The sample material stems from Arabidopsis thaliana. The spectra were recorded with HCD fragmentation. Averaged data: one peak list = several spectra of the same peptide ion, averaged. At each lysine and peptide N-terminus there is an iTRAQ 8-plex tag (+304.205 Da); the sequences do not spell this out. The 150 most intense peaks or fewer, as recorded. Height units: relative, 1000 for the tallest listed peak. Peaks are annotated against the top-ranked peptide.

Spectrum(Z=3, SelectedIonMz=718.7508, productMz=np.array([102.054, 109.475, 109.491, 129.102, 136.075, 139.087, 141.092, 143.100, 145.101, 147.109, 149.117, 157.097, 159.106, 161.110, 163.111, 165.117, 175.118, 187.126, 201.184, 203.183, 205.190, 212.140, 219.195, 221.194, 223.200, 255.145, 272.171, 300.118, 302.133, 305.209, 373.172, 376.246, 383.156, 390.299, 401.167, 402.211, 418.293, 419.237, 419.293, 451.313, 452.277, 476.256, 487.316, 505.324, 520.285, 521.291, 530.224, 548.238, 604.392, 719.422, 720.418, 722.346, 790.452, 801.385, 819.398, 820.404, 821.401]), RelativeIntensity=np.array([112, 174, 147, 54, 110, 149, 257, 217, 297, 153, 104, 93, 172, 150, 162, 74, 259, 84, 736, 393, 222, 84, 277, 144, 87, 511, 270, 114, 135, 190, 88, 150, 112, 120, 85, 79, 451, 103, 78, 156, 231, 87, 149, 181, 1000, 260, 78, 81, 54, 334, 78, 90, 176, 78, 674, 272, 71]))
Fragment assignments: 520.285 [y_4], 819.398 [y_7], 255.145 [y_2-NH3], 418.293 [b_1], 820.404 [y_7 isotope], 272.171 [y_2], 521.291 [y_4 isotope], 175.118 [y_1], 305.209 [cleaved tag], 505.324 [b_2], 790.452 [b_5], 487.316 [b_2-H2O], 302.133 [internal SVD], 390.299 [a_1], 300.118 [internal PSD], 419.237 [y_3], 722.346 [y_6], 373.172 [internal SVDA], 401.167 [internal PSDT], 548.238 [internal PSDTF], 402.211 [y_3-NH3], 801.385 [y_7-H2O], 419.293 [b_1 isotope], 821.401 [y_7 2nd isotope], 604.392 [b_3]
Putative IDs:
#1 ISVDALKPSDTFPR (confidence 0.99)
Share of listed intensity explained: 50%
Cleavages seen: 10 of 13